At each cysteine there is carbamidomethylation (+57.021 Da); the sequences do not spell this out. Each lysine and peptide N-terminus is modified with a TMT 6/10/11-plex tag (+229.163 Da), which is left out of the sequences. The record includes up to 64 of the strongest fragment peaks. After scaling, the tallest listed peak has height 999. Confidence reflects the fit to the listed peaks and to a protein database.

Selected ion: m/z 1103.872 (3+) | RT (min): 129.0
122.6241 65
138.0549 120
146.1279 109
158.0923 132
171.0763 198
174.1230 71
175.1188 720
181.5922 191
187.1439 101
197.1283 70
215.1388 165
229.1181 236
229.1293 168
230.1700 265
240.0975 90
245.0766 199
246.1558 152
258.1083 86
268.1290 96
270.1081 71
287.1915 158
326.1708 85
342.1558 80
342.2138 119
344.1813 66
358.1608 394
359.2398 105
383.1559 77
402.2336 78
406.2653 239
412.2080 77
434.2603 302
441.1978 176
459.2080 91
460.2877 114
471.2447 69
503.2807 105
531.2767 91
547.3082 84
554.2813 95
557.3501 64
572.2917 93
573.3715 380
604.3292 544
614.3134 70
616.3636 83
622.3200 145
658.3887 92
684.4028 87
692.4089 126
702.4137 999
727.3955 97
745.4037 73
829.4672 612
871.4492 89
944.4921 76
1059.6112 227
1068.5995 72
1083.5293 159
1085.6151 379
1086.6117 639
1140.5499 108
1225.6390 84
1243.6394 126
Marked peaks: 158.0923 y1-NH3 | 175.1188 y1 | 230.1700 tag ion | 240.0975 int P(ox)GS-H2O | 258.1083 int P(ox)GS | 268.1290 int P(ox)GP | 270.1081 int GPD | 287.1915 b1 | 342.1558 int HGF | 383.1559 int P(ox)GPD | 406.2653 a2 | 434.2603 b2 | 547.3082 b3 | 604.3292 b4 | 622.3200 y11(2+) | 692.4089 y6 | 829.4672 y7 | 871.4492 b7 | 944.4921 y8 | 1083.5293 b9 | 1140.5499 b10 | 1225.6390 y11-H2O | 1243.6394 y11
Rank 1: GFP(ox)GPP(ox)GPDGLP(ox)GSMGPP(ox)GTP(ox)SVDHGFLVTR
Estimated probability: 25%
Other possibilities: GFP(ox)GPP(ox)GPDGLP(ox)GSM(ox)GPPGTP(ox)SVDHGFLVTR (5%); GFP(ox)GPP(ox)GPDGLPGSM(ox)GPP(ox)GTP(ox)SVDHGFLVTR (5%)
The peaks do not settle the modification site.

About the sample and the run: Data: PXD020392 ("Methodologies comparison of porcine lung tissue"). Source species: Sus scrofa domesticus. Conditions of this sample: material: lung tissue; tmt mix: control and hydrogen sulfide inhalation lung samples; fraction: fraction 4. For digestion, trypsin was used. Instrument = Orbitrap Fusion Lumos; fragmentation = HCD.